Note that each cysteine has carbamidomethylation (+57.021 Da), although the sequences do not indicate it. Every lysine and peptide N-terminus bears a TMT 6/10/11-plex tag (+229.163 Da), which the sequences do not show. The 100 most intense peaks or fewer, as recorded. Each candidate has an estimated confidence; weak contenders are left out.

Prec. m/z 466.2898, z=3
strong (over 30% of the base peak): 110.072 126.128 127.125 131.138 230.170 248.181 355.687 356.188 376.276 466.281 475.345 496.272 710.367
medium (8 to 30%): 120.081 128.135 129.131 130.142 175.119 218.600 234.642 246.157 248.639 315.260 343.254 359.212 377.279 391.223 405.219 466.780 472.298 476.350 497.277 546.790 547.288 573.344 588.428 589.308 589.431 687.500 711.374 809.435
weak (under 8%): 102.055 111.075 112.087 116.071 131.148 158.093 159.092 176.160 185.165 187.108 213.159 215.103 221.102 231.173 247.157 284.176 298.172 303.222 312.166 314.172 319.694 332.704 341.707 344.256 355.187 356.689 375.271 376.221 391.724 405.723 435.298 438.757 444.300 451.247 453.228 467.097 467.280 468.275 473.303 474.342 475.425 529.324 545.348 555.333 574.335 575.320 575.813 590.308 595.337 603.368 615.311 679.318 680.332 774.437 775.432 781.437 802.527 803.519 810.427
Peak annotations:
ion	m/z
y1 +K	376.276
y2 +V	475.345
y3 +I	588.428
y4 +V	687.500
y5 +D	802.527
b1 +E	359.212
b2 +H	496.272
b2++	248.639
b3 +V	595.337
b3++	298.172
b4 +D	710.367
b4++	355.687
b5 +V	809.435
b5++	405.219
a2	468.275
a5	781.437
VI-CO internal	185.165
VD-CO internal	187.108
VI internal	213.159
VD internal	215.103
VDV internal	314.172
immonium E	102.055
immonium H	110.072
intact tag	230.170
tag reporter	126.128
tag reporter	127.125
tag reporter	128.135
tag reporter	129.131
tag reporter	130.142
tag reporter	131.138
tag reporter	131.148
immonium H isotope	111.075
intact tag isotope	231.173
b4++ isotope	356.188
b4++ 2nd isotope	356.689
y1 isotope	377.279
b5++ isotope	405.723
y2 isotope	476.350
b2 isotope	497.277
y3 isotope	589.431
b4 isotope	711.374
Proposed peptide: EHVDVIVK (near certain, 99%)
Mods: only the fixed ones | Formula: C58[13C]8H111N13[15N]2O17 | Mass error: -1.1 ppm | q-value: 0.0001 | Protein match: Protein RRP5 homolog (Pdcd11, D3ZNI3) | Residues: 1764-1771 | Organism: Rattus norvegicus | Residues whose order the peaks leave open: none

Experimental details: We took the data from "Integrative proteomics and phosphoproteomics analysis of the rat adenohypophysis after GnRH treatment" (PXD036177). The material is from Rattus norvegicus. Enzymatic digestion was performed using trypsin. Instrument: Q Exactive HF, HCD.